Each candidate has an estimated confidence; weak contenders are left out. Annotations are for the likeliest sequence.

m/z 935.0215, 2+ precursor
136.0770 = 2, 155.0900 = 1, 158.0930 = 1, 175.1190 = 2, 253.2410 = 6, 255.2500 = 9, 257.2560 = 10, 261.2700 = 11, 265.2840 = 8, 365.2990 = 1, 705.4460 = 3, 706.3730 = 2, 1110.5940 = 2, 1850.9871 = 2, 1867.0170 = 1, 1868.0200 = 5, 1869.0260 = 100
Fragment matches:
mz,ion
175.1190,y1
705.4460,b4
158.0930,y1-NH3
1869.0260,p
Ranked matches: {"[+304.2071]-SSILPITEFSDISR": 0.60, "other": 0.40}
Precursor neutral mass: 1868.028 Da

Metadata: The sample under study is from Cricetulus griseus. Conditions of this sample: run type: fraction series; strain: CHO-K1 GS; material: cells; extract: tryptic peptides, high pH reversed-phase fraction; fraction: fraction 3. Digestion was done with trypsin. The spectra were recorded on timsTOF Pro.